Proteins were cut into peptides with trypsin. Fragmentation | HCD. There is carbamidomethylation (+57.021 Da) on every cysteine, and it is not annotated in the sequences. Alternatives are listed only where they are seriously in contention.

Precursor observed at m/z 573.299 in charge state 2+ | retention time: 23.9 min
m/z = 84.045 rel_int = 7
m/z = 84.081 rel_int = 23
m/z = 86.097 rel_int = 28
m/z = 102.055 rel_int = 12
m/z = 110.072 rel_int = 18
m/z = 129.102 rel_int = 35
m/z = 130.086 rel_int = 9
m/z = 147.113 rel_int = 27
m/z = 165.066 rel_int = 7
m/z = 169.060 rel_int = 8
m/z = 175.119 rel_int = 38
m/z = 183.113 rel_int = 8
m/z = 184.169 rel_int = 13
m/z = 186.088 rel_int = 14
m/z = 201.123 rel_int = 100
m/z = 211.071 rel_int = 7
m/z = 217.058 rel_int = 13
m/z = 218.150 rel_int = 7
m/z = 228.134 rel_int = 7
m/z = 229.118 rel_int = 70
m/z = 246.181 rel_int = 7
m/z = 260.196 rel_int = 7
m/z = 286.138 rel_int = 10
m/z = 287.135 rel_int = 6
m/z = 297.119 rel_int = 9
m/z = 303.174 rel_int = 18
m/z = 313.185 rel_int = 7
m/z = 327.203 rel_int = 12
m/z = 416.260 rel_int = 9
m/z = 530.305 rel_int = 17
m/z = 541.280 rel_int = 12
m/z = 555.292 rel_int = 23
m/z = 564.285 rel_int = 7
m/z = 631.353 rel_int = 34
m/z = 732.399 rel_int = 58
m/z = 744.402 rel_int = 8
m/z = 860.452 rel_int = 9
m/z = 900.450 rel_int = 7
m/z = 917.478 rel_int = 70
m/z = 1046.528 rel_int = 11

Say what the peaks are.
84.045 -> imm. E-H2O | 86.097 -> imm. L/I | 102.055 -> imm. E | 175.119 -> y1 | 186.088 -> internal-GQ | 201.123 -> a2 | 228.134 -> internal-NL | 229.118 -> b2 | 286.138 -> b3 | 287.135 -> internal-GQT | 303.174 -> y2 | 416.260 -> y3 | 530.305 -> y4 | 564.285 -> p-H2O²⁺ | 631.353 -> y5 | 732.399 -> y6 | 860.452 -> y7 | 900.450 -> y8-NH3 | 917.478 -> y8 | 1046.528 -> y9

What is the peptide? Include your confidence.
- VEGQTTNLQR (confidence 99%)

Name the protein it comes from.
Junction plakoglobin (Jup, Q02257), residues 106 to 115.